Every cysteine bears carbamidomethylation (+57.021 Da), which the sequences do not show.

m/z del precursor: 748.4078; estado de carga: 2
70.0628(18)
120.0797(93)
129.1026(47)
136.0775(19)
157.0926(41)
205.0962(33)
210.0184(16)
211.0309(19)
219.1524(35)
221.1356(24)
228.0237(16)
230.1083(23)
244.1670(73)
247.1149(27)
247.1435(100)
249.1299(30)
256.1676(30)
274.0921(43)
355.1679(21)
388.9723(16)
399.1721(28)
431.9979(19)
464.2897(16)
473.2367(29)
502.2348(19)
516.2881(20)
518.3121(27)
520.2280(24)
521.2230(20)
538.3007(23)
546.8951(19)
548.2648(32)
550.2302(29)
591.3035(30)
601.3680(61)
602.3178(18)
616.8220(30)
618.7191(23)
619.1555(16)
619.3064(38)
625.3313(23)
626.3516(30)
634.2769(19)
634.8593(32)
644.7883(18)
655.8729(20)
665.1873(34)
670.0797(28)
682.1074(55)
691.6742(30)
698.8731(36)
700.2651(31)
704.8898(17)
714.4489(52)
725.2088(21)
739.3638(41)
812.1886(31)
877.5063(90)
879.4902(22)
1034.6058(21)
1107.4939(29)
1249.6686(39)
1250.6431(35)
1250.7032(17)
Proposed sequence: VFTDGVYITQKPK (prob. 99%)
PTMs: none
Share of listed intensity explained: 38%
Bond coverage: 6 of 12
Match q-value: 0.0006
Precursor neutral mass: 1494.801 Da
Residues the ladder does not order: T3-V6, T9-K11, P12-K13
Explained peaks:
70.0628(18) [immonium P]
120.0797(93) [immonium F]
129.1026(47) [y(1)-H2O]
136.0775(19) [immonium Y]
157.0926(41) [?]
205.0962(33) [?]
210.0184(16) [?]
211.0309(19) [?]
219.1524(35) [a(2)]
221.1356(24) [?]
228.0237(16) [?]
230.1083(23) [?]
244.1670(73) [y(2)]
247.1149(27) [?]
247.1435(100) [b(2)]
249.1299(30) [?]
256.1676(30) [?]
274.0921(43) [?]
355.1679(21) [?]
388.9723(16) [?]
399.1721(28) [?]
431.9979(19) [?]
464.2897(16) [?]
473.2367(29) [?]
502.2348(19) [b(5)-H2O]
516.2881(20) [?]
518.3121(27) [?]
520.2280(24) [?]
521.2230(20) [?]
538.3007(23) [?]
546.8951(19) [?]
548.2648(32) [?]
550.2302(29) [?]
591.3035(30) [?]
601.3680(61) [y(5)]
602.3178(18) [?]
616.8220(30) [y(11)-NH3^2+]
618.7191(23) [?]
619.1555(16) [?]
619.3064(38) [b(6)]
625.3313(23) [y(11)^2+]
626.3516(30) [?]
634.2769(19) [?]
634.8593(32) [?]
644.7883(18) [?]
655.8729(20) [?]
665.1873(34) [?]
670.0797(28) [?]
682.1074(55) [?]
691.6742(30) [?]
698.8731(36) [y(12)^2+]
700.2651(31) [?]
704.8898(17) [?]
714.4489(52) [y(6)]
725.2088(21) [?]
739.3638(41) [?]
812.1886(31) [?]
877.5063(90) [y(7)]
879.4902(22) [?]
1034.6058(21) [?]
1107.4939(29) [?]
1249.6686(39) [y(11)]
1250.6431(35) [?]
1250.7032(17) [?]

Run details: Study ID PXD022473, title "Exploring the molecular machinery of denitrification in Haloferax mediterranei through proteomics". Sampled organism(s): Haloferax mediterranei ATCC 33500. Experimental condition: strain: R-4 (ATCC 33500); material: membrane fraction (detergent micelles); genotype: wild type; treatment: anaerobic with 50 mM nitrate (denitrifying); time: 6 days anaerobic incubation; medium: 20% salt water with 0.5% yeast extract; extract: Triton X-100 solubilised membrane proteins; method: reversed-phase peptide LC, positive ESI QTOF, Auto MS/MS. Digestion was done with trypsin. The peptide ions were fragmented by CID.